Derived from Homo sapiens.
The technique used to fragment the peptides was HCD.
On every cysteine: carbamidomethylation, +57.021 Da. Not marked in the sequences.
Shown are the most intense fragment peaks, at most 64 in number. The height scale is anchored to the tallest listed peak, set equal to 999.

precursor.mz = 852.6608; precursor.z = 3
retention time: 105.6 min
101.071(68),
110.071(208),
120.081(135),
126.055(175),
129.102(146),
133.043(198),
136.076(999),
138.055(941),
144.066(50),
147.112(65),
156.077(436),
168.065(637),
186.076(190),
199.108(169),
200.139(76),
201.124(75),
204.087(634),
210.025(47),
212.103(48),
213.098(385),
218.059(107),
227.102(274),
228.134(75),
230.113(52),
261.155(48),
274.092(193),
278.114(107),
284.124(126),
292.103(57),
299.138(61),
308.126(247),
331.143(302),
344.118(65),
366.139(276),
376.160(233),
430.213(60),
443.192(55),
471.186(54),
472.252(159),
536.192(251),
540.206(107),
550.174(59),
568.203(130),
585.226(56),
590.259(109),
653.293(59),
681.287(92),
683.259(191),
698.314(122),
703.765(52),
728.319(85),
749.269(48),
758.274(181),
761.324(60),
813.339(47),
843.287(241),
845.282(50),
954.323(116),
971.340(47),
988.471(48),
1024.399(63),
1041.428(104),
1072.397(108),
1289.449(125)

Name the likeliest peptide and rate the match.
SGYYNLDGGNPEGCTQCFCYGH
Certainty: 99%

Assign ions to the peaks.
136.076 = imm. Y, 156.077 = y1, 213.098 = y2, 227.102 = int PE, 536.192 = y4, 308.126 = b3, 843.287 = y6, 376.160 = y3, 110.071 = imm. H, 133.043 = imm. C(cam), 683.259 = y5, 758.274 = y12²⁺, 199.108 = int PE-CO, 120.081 = imm. F, 568.203 = b5-NH3, 284.124 = int PEG, 1289.449 = y10, 698.314 = b6, 954.323 = y7-NH3, 1072.397 = y8, 278.114 = int YN, 218.059 = int GC, 1041.428 = b10, 681.287 = b6-NH3, 200.139 = int NL-CO, 228.134 = int NL, 101.071 = imm. Q, 344.118 = int DGGN, 1024.399 = b10-NH3, 550.174 = int CTQC, 585.226 = b5, 443.192 = a4, 471.186 = b4, 230.113 = int TQ, 212.103 = int NP, 749.269 = y12-H2O²⁺, 813.339 = b7, 971.340 = y7

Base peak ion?
It is imm. Y at m/z 136.076: the immonium ion of tyrosine.

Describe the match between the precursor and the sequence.
The m/z should be 852.6598 in theory, so the error is +1.1 ppm.

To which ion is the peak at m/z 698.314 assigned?
The peak at m/z 698.314 comes from b6, that is, the first 6 residues (SGYYNL), charge 1+.

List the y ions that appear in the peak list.
y1, y2, y3, y4, y5, y6, y7, y8, y10 and y12.